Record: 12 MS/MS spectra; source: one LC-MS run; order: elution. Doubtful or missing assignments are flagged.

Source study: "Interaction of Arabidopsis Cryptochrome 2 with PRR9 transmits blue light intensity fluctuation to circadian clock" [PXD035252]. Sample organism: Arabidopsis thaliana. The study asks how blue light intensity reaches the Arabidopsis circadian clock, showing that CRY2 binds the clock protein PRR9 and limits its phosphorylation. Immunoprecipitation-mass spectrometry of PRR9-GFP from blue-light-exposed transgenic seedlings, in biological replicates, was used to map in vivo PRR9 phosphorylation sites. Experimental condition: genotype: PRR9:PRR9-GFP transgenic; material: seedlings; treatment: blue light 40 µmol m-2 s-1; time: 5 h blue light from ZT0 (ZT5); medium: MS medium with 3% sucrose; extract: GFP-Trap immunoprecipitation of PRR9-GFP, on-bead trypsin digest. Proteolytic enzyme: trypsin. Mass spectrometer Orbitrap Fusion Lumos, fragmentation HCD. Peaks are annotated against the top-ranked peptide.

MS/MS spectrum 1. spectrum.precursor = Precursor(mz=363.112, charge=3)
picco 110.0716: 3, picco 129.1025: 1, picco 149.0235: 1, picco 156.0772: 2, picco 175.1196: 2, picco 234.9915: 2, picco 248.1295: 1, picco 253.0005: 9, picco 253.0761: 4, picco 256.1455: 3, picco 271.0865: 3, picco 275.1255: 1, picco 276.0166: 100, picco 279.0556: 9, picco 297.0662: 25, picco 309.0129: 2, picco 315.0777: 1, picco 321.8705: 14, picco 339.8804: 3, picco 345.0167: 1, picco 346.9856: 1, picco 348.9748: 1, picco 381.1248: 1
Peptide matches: unknown

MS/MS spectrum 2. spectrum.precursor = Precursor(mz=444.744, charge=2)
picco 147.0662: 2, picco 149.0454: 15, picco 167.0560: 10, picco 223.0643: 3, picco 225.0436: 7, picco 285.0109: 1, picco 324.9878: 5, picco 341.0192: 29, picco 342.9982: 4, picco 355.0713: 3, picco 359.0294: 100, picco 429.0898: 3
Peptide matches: no peptide assigned

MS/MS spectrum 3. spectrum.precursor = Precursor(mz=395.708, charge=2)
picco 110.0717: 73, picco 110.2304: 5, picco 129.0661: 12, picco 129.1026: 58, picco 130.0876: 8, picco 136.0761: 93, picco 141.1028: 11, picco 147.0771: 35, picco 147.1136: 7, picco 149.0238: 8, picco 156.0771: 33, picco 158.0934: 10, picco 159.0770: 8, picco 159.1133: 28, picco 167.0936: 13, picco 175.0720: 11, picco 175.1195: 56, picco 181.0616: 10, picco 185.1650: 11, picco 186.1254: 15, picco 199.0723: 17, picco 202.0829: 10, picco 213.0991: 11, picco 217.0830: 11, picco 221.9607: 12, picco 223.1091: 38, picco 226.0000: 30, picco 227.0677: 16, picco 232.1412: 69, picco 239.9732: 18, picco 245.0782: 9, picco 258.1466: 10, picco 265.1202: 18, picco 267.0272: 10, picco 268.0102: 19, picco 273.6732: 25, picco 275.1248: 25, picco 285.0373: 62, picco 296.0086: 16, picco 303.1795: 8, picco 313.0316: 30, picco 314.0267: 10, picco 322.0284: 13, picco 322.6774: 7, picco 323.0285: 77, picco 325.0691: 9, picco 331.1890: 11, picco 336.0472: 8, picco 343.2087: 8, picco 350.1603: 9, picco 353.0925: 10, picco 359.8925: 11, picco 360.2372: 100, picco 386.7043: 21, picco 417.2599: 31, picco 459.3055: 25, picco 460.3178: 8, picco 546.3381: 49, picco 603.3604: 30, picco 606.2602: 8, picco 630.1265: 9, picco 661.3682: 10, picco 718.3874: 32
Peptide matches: no reliable match

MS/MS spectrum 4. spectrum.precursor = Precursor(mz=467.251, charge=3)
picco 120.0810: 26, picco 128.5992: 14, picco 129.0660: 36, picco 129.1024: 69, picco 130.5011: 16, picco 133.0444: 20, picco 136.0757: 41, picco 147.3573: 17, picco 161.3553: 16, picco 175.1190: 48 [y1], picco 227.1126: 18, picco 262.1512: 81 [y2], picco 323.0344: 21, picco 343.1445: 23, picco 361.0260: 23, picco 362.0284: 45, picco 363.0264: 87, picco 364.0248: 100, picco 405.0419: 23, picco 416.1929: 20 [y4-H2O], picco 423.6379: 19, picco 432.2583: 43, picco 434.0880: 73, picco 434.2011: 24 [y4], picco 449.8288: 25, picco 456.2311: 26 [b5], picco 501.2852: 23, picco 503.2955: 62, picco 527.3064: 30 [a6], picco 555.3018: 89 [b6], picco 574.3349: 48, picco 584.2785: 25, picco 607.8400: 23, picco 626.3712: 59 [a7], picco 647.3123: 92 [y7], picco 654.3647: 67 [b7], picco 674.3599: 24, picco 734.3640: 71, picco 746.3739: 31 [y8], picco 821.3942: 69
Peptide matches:
* RANGGVVVGGVGDSR (confident, 98%)

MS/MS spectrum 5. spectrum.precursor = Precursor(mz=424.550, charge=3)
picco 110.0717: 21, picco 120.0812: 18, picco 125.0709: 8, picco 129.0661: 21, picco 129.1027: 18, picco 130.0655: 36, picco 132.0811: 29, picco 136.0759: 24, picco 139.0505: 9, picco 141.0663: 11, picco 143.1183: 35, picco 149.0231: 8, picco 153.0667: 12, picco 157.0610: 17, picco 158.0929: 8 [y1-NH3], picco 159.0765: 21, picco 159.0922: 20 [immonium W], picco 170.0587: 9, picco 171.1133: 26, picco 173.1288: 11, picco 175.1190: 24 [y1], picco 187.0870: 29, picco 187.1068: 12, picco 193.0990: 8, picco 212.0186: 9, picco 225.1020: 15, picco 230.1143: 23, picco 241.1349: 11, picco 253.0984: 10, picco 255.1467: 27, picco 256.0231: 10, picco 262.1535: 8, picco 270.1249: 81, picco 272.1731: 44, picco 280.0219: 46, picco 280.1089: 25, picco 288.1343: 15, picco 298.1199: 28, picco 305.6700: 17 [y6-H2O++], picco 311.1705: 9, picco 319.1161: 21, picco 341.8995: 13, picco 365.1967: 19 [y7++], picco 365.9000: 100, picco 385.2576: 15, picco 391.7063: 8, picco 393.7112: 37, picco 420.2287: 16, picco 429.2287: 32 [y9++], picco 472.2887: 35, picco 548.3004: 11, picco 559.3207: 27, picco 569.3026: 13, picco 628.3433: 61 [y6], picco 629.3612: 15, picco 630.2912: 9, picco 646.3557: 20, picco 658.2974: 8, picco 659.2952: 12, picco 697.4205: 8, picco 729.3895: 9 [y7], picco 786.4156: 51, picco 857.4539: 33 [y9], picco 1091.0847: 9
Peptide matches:
* WDLGATGDLPAR (tentative, 60%)

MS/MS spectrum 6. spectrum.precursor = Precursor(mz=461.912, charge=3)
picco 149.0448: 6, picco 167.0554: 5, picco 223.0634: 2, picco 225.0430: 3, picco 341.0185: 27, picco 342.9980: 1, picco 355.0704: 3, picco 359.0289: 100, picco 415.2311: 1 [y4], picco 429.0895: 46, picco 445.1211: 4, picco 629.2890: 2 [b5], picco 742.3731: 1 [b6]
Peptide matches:
* LRDDELLNPNGK (fairly confident, 85%)

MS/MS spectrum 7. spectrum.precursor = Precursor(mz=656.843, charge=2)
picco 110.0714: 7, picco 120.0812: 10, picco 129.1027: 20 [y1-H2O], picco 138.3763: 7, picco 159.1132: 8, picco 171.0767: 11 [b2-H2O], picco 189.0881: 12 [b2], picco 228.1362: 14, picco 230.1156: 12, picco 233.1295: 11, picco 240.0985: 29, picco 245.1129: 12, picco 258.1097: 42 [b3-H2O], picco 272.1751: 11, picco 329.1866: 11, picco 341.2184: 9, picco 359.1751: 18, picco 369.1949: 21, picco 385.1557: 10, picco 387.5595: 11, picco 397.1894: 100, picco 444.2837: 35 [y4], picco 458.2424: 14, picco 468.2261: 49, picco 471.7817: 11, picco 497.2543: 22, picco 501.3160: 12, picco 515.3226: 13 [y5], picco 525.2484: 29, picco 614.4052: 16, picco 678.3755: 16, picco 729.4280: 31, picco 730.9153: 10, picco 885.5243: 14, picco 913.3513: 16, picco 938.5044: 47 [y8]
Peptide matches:
* STSVPYYAPSIK (fairly confident, 90%)
Probable co-eluting peptide: DTSHIDEDLGGVDITKPR, 3+, precursor 656.66. Ions: y2 272.18, y4 501.32, y5 614.41, y6 729.43, y8 885.52

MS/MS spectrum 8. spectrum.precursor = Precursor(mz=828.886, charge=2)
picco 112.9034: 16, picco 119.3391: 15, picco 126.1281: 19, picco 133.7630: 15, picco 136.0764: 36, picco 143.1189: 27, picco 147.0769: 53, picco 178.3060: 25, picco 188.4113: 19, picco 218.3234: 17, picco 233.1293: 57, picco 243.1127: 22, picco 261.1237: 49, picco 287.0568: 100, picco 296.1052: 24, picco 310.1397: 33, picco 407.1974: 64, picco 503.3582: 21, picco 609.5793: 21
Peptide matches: unidentified

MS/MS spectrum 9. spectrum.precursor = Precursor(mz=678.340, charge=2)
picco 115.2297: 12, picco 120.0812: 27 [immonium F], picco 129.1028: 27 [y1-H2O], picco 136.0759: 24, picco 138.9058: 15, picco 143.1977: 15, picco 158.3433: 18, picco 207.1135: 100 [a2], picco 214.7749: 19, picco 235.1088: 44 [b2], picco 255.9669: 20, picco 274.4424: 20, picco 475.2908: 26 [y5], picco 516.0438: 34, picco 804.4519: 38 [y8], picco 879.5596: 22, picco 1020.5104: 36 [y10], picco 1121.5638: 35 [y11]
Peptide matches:
* SFTSESLESAGLK (fairly confident, 85%)

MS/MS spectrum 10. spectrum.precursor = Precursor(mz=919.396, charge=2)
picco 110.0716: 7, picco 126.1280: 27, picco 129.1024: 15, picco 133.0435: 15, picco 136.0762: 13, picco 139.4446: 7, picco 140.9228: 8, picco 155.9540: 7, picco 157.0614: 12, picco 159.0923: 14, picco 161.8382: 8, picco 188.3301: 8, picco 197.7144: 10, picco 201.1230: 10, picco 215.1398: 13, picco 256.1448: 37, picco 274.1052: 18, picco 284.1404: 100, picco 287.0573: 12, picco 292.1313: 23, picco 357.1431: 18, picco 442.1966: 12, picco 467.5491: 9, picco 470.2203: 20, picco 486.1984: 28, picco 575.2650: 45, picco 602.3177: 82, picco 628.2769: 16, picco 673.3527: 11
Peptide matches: no confident match

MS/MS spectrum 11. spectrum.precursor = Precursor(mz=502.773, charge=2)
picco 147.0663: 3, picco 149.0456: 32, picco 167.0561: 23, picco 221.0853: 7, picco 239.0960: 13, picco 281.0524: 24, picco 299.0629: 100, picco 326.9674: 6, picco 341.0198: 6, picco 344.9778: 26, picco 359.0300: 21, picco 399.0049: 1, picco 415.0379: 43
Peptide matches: no confident match

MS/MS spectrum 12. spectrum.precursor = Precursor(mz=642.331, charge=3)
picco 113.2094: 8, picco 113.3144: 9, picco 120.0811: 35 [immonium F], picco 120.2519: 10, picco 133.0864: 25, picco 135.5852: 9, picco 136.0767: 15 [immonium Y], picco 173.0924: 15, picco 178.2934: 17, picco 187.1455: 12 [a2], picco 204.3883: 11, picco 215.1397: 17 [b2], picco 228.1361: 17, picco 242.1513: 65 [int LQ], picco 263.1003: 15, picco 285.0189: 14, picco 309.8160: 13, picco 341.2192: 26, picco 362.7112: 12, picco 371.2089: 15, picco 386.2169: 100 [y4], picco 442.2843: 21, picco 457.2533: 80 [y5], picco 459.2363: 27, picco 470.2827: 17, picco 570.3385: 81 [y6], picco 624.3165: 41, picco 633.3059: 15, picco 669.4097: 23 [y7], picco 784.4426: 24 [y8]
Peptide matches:
* TLQNSLYSSFDVLAPGGR (fairly confident, 90%)